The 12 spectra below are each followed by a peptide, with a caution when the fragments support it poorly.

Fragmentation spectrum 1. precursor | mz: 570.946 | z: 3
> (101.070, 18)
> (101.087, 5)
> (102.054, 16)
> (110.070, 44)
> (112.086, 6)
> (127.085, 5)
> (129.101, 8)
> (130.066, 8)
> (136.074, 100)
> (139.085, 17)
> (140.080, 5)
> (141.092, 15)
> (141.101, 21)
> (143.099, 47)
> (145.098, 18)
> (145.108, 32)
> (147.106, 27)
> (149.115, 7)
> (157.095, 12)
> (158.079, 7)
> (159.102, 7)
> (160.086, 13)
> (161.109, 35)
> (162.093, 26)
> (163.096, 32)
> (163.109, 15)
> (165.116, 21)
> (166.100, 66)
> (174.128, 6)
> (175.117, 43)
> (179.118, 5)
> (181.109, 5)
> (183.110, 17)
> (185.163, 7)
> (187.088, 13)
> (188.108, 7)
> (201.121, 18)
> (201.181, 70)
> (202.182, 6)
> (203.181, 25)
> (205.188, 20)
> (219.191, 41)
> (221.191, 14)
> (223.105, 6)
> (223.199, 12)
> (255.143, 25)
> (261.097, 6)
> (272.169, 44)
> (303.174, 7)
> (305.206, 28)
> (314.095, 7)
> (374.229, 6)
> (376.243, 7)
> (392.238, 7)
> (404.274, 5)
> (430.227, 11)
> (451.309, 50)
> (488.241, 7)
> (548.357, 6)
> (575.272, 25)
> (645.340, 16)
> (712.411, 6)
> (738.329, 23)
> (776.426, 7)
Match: [iTRAQ8plex]-SST[Phospho]TLVYSSEPR
Confidence: 0.30
Could also be: [iTRAQ8plex]-SSTT[Phospho]LVYSSEPR [0.30]; [iTRAQ8plex]-SS[Phospho]TTLVYSSEPR [0.30]; [iTRAQ8plex]-S[Phospho]STTLVYSSEPR [0.05]
The peaks do not settle the modification site.
Fragment annotation (best match):
m/z 102.05: imm(E)
m/z 112.09: imm(R-NH3)
m/z 136.07: imm(Y)
m/z 175.12: y1
m/z 255.14: y2-NH3
m/z 272.17: y2
m/z 392.24: b1
m/z 488.24: y4
m/z 575.27: y5
m/z 738.33: y6

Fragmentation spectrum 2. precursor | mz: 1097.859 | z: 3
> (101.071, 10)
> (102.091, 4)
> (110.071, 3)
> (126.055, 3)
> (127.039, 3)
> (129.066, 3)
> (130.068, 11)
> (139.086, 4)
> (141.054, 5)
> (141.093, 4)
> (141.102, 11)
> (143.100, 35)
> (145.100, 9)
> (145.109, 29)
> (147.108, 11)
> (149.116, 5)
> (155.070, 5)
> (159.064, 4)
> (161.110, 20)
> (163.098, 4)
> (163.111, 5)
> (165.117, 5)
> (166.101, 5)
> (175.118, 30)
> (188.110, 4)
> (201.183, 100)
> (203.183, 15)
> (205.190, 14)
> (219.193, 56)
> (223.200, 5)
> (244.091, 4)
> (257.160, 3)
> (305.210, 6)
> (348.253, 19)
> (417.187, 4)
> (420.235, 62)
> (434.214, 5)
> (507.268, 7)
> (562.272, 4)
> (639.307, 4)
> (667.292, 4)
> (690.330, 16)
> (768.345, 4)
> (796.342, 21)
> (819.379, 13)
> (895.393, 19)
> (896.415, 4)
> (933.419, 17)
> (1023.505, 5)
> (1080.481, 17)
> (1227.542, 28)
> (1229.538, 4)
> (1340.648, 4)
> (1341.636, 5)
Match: [iTRAQ8plex]-DSC[Carbamidomethyl]EVK[iTRAQ8plex]S[Phospho]LNETIFFNEQQC[Carbamidomethyl]VR
Confidence: 0.55
Could also be: [iTRAQ8plex]-DSC[Carbamidomethyl]EVK[iTRAQ8plex]SLNET[Phospho]IFFNEQQC[Carbamidomethyl]VR [0.40]
The peaks do not settle the modification site.
Fragment annotation (best match):
m/z 101.07: imm(Q)
m/z 175.12: y1
m/z 257.16: y2-NH3
m/z 305.21: intact tag
m/z 417.19: y3-NH3
m/z 420.24: b1
m/z 434.21: y3
m/z 507.27: b2
m/z 562.27: y4
m/z 639.31: a3
m/z 667.29: b3
m/z 690.33: y5
m/z 768.35: a4
m/z 796.34: b4
m/z 819.38: y6
m/z 895.39: b5
m/z 933.42: y7
m/z 1080.48: y8
m/z 1227.54: y9
m/z 1340.65: y10

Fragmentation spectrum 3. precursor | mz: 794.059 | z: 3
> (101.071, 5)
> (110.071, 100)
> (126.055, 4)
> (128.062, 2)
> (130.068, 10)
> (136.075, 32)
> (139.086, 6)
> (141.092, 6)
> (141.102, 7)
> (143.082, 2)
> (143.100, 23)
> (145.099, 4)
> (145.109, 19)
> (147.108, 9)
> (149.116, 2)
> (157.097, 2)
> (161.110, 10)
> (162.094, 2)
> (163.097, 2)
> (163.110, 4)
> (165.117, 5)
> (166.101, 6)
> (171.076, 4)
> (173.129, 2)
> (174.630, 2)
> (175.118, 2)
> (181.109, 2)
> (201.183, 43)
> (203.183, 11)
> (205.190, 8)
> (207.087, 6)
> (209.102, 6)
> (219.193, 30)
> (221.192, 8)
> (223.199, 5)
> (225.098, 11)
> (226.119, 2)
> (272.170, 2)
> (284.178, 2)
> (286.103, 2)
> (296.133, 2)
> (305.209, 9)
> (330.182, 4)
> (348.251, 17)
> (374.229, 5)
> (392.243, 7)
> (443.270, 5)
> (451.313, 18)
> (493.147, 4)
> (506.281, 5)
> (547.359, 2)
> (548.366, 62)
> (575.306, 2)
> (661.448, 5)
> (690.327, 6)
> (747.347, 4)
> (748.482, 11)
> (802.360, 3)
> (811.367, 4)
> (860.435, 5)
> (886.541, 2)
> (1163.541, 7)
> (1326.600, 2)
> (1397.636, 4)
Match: [iTRAQ8plex]-SNS[Phospho]DGLSTDYAHSLPK[iTRAQ8plex]
Confidence: 0.98
Fragment annotation:
m/z 110.07: imm(H)
m/z 136.08: imm(Y)
m/z 207.09: HS-H2O internal
m/z 209.10: AH internal
m/z 225.10: HS internal
m/z 296.13: AHS internal
m/z 305.21: intact tag
m/z 392.24: b1
m/z 443.27: y5 2+
m/z 451.31: y1
m/z 506.28: b2
m/z 548.37: y2
m/z 575.31: b3-H3PO4
m/z 661.45: y3
m/z 690.33: b4-H3PO4
m/z 747.35: b5-H3PO4
m/z 748.48: y4
m/z 811.37: b13-H3PO4 2+
m/z 860.44: b6-H3PO4
m/z 1163.54: b9-H3PO4
m/z 1326.60: b10-H3PO4
m/z 1397.64: b11-H3PO4

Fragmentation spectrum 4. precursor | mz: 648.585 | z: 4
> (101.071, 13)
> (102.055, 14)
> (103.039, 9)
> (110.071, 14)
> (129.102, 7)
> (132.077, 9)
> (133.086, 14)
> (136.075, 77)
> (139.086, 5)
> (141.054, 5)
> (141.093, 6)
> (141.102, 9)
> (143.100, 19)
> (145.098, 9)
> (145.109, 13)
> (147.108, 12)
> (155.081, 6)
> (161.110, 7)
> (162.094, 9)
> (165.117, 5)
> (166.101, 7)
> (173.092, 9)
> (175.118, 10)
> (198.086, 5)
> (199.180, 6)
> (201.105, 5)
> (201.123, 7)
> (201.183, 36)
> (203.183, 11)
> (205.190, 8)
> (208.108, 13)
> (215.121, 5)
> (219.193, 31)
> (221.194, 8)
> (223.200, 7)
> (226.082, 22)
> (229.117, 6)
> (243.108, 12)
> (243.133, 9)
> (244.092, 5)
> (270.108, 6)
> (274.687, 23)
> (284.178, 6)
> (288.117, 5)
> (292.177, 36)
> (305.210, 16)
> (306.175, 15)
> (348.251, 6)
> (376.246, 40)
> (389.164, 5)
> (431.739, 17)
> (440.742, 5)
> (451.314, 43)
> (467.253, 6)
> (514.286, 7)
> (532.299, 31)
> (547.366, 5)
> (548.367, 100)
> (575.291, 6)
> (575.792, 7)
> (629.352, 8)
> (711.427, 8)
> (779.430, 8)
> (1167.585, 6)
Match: [iTRAQ8plex]-ASS[Phospho]PPATATDILENQYPK[iTRAQ8plex]
Confidence: 0.80
Could also be: [iTRAQ8plex]-AS[Phospho]SPPATATDILENQYPK[iTRAQ8plex] [0.05]
The peaks do not settle the modification site.
Fragment annotation (best match):
m/z 101.07: imm(Q)
m/z 102.06: imm(E)
m/z 136.08: imm(Y)
m/z 270.11: ATD-H2O internal
m/z 274.69: y2 2+
m/z 288.12: ATD internal
m/z 305.21: intact tag
m/z 348.25: a1
m/z 376.25: b1
m/z 389.16: TATD internal
m/z 451.31: y1
m/z 532.30: b3-H3PO4
m/z 548.37: y2
m/z 629.35: b4-H3PO4
m/z 711.43: y3

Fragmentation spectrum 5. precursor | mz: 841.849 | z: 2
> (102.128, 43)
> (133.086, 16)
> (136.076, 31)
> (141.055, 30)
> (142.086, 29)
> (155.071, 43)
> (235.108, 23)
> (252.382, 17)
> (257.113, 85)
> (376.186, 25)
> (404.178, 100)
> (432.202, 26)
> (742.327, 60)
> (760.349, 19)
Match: [Acetyl]-VDFYYLPGSS[Phospho]PC[Carbamidomethyl]R
Confidence: 0.65
Could also be: [Acetyl]-VDFYYLPGS[Phospho]SPC[Carbamidomethyl]R [0.15]; [Acetyl]-VDFYY[Phospho]LPGSSPC[Carbamidomethyl]R [0.10]
The peaks do not settle the modification site.
Fragment annotation (best match):
m/z 136.08: imm(Y)
m/z 142.09: b1
m/z 257.11: b2
m/z 376.19: a3
m/z 404.18: b3
m/z 432.20: y3
m/z 742.33: y7-H3PO4

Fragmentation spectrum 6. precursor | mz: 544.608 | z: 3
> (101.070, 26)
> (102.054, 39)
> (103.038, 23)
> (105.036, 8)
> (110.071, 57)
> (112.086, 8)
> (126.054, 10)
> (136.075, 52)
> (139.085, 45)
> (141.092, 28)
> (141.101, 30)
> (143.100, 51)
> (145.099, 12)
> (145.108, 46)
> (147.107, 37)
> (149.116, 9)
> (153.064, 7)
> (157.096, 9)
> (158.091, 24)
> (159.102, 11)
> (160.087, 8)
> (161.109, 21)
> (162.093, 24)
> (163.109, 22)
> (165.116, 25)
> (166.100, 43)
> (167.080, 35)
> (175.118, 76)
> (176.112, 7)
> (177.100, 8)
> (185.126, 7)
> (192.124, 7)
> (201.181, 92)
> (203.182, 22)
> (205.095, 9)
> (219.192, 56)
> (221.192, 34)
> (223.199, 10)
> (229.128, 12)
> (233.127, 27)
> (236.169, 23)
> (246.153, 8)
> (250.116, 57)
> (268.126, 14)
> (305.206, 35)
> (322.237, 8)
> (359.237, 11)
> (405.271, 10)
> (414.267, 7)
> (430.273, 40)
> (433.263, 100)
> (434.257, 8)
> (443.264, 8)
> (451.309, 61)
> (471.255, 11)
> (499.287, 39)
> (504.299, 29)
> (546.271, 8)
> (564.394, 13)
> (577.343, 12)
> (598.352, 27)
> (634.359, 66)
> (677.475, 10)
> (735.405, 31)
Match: [iTRAQ8plex]-QAES[Phospho]PTGFALAR
Confidence: 0.99
Fragment annotation:
m/z 101.07: imm(Q)
m/z 102.05: imm(E)
m/z 112.09: imm(R-NH3)
m/z 158.09: y1-NH3
m/z 175.12: y1
m/z 229.13: y2-NH3
m/z 246.15: y2
m/z 359.24: y3
m/z 405.27: a1
m/z 430.27: y4
m/z 433.26: b1
m/z 504.30: b2
m/z 577.34: y5
m/z 634.36: y6
m/z 735.41: y7

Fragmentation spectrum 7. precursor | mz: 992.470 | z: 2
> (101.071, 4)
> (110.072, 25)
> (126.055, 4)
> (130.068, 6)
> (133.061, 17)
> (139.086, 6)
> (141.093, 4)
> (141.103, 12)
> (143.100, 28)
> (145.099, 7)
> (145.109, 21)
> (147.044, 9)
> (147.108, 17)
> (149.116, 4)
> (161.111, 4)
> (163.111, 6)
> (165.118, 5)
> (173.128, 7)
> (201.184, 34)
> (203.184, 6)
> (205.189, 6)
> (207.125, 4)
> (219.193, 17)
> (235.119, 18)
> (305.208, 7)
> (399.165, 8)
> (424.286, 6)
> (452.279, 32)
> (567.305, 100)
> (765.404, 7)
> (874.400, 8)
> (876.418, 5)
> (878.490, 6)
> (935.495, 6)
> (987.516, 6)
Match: [iTRAQ8plex]-FDPTLGPHSS[Phospho]DISIN
Confidence: 0.40
Could also be: [iTRAQ8plex]-FDPTLGPHS[Phospho]SDISIN [0.30]; [iTRAQ8plex]-FDPTLGPHSSDIS[Phospho]IN [0.20]
The peaks do not settle the modification site.
Fragment annotation (best match):
m/z 110.07: imm(H)
m/z 133.06: y1
m/z 207.13: PH-CO internal
m/z 235.12: PH internal
m/z 424.29: a1
m/z 452.28: b1
m/z 567.31: b2
m/z 765.40: b4
m/z 878.49: b5

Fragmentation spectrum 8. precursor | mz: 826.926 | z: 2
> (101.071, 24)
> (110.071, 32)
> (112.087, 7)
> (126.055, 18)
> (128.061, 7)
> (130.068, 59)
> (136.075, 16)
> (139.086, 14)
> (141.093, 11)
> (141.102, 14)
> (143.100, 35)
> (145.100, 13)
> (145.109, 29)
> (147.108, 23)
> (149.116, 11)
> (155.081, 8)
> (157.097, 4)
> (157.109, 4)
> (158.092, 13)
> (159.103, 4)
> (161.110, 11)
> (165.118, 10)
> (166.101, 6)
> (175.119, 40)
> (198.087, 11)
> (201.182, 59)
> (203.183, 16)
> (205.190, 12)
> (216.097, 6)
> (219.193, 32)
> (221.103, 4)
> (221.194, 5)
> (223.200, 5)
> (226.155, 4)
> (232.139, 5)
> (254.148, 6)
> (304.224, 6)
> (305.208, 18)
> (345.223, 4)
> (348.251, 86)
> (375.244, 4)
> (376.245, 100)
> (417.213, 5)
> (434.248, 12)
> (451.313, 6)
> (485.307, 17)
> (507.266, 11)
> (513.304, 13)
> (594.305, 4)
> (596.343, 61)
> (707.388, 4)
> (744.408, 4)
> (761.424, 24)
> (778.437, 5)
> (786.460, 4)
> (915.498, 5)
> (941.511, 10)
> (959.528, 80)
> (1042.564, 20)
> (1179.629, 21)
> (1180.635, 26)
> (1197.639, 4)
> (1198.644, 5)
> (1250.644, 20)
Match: [iTRAQ8plex]-AHT[Phospho]PTPGVYLGR
Confidence: 0.99
Fragment annotation:
m/z 110.07: imm(H)
m/z 112.09: imm(R-NH3)
m/z 136.08: imm(Y)
m/z 155.08: PG internal
m/z 157.10: GV internal
m/z 157.11: y1-H2O
m/z 158.09: y1-NH3
m/z 175.12: y1
m/z 232.14: y2
m/z 254.15: PGV internal
m/z 345.22: y3
m/z 348.25: a1
m/z 376.25: b1
m/z 417.21: PGVY internal
m/z 485.31: a2
m/z 513.30: b2
m/z 596.34: b3-H3PO4
m/z 744.41: y7-NH3
m/z 761.42: y7
m/z 941.51: y9-H2O
m/z 959.53: y9
m/z 1042.56: y10-H3PO4
m/z 1179.63: y11-H3PO4
m/z 1180.64: y11-H3PO4 M+1

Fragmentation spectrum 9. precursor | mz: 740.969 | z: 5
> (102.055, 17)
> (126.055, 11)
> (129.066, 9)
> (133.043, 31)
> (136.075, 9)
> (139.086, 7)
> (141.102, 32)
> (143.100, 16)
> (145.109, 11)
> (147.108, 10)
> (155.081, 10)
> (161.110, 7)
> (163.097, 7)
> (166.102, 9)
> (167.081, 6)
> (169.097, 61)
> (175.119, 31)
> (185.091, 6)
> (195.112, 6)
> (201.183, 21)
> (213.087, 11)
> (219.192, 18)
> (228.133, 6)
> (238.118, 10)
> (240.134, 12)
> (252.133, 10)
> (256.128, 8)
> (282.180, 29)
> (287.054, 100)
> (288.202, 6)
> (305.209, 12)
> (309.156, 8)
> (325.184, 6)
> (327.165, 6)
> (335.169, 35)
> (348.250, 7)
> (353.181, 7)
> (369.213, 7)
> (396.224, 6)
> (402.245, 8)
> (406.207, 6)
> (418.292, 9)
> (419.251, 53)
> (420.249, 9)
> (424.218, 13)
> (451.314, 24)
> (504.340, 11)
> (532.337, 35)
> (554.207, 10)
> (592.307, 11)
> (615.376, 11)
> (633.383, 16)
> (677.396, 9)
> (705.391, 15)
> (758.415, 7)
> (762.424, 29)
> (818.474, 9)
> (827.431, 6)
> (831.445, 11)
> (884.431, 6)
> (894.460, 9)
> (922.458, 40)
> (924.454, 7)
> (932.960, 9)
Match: [iTRAQ8plex]-NITEC[Carbamidomethyl]PPGTAPALLPPDEDVEVRS[Phospho]LNENIR
Confidence: 0.65
Could also be: [iTRAQ8plex]-NITEC[Carbamidomethyl]PPGT[Phospho]APALLPPDEDVEVRSLNENIR [0.25]
The peaks do not settle the modification site.
Fragment annotation (best match):
m/z 102.06: imm(E)
m/z 133.04: imm(C(cam))
m/z 175.12: y1
m/z 238.12: PGT-H2O internal
m/z 240.13: APA internal
m/z 252.13: PPG internal
m/z 256.13: PGT internal
m/z 282.18: PAL internal
m/z 288.20: y2
m/z 327.17: PGTA internal
m/z 353.18: PPGT internal
m/z 402.25: y3
m/z 419.25: b1
m/z 424.22: PPGTA internal
m/z 504.34: a2
m/z 532.34: b2
m/z 554.21: PPDED internal
m/z 615.38: b3-H2O
m/z 633.38: b3
m/z 758.42: y6
m/z 762.42: b4
m/z 827.43: y7-H3PO4
m/z 894.46: a5
m/z 922.46: b5

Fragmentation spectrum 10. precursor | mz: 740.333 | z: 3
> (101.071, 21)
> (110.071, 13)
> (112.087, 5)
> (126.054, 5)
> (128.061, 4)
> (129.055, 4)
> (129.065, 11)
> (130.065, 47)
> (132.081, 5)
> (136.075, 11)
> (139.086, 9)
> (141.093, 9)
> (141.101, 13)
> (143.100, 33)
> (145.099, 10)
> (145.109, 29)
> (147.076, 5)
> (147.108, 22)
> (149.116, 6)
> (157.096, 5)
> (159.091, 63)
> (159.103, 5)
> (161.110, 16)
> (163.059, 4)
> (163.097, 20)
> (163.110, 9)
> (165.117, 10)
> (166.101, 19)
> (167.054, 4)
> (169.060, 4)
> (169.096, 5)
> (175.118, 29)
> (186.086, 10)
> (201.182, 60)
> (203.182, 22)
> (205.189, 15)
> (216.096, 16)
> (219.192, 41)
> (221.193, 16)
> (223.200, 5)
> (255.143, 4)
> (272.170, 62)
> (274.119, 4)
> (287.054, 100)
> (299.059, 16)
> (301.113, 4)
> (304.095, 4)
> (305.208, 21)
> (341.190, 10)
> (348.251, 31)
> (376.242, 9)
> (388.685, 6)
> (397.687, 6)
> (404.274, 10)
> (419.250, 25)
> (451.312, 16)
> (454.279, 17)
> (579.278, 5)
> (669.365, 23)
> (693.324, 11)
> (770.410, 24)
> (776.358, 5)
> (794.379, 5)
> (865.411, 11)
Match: [iTRAQ8plex]-NC[Carbamidomethyl]NTAGQDWTSQLS[Phospho]PR
Confidence: 0.99
Fragment annotation:
m/z 101.07: imm(Q)
m/z 112.09: imm(R-NH3)
m/z 159.09: imm(W)
m/z 175.12: y1
m/z 255.14: y2-NH3
m/z 272.17: y2
m/z 301.11: GQD internal
m/z 305.21: intact tag
m/z 341.19: y3-H3PO4
m/z 419.25: b1
m/z 454.28: y4-H3PO4
m/z 579.28: b2
m/z 669.37: y6-H3PO4
m/z 693.32: b3
m/z 770.41: y7-H3PO4
m/z 776.36: b4-H2O
m/z 794.38: b4
m/z 865.41: b5

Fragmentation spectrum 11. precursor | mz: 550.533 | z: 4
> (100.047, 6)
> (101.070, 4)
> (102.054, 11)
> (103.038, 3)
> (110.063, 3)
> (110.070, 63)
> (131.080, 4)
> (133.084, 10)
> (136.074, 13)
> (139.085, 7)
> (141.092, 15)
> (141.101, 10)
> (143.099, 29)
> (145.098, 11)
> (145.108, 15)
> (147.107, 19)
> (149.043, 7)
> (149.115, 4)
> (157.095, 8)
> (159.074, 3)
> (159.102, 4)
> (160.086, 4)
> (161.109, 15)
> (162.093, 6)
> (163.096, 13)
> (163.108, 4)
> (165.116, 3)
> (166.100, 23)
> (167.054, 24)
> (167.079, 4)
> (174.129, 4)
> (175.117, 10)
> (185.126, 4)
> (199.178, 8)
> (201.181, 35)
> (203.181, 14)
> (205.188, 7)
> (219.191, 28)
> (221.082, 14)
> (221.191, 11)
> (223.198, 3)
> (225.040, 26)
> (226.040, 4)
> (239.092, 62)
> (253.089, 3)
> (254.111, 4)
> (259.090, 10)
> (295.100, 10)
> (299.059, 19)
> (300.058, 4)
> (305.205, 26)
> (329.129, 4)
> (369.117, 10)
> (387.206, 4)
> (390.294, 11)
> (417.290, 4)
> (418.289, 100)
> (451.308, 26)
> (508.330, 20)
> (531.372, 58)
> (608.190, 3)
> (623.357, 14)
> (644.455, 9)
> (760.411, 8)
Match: [iTRAQ8plex]-IIIAS[Phospho]PSDEEHDGK[iTRAQ8plex]
Confidence: 0.80
Could also be: [iTRAQ8plex]-IIIASPS[Phospho]DEEHDGK[iTRAQ8plex] [0.05]
The peaks do not settle the modification site.
Fragment annotation (best match):
m/z 102.05: imm(E)
m/z 110.07: imm(H)
m/z 305.21: intact tag
m/z 390.29: a1
m/z 418.29: b1
m/z 451.31: y1
m/z 508.33: y2
m/z 531.37: b2
m/z 623.36: y3
m/z 644.46: b3
m/z 760.41: y4

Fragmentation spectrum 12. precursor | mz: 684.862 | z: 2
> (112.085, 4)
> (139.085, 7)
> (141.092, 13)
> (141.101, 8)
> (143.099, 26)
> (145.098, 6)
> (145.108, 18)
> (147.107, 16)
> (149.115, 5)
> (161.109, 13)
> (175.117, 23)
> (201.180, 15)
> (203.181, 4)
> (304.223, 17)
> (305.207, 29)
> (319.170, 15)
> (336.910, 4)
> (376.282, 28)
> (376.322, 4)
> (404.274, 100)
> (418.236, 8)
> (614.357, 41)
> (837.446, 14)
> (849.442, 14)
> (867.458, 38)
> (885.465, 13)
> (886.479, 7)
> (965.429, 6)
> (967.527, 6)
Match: [iTRAQ8plex]-VPSS[Phospho]PVVSGR
Confidence: 0.90
Could also be: [iTRAQ8plex]-VPS[Phospho]SPVVSGR [0.05]
The peaks do not settle the modification site.
Fragment annotation (best match):
m/z 112.09: imm(R-NH3)
m/z 175.12: y1
m/z 305.21: intact tag
m/z 319.17: y3
m/z 376.28: a1
m/z 404.27: b1
m/z 418.24: y4
m/z 614.36: y6
m/z 867.46: y9-H3PO4
m/z 965.43: y9

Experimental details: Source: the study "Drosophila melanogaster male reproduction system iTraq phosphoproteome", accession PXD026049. Species of origin: Drosophila melanogaster. Sample conditions: material: male reproductive system (testis, accessory gland, ejaculatory duct, ejaculatory bulb); extract: TiO2 phosphopeptide enrichment; mixed conditions: Wolbachia wMel-infected and uninfected males, 3 replicates each. The sample was digested using trypsin. Acquisition: HCD on Q Exactive HF.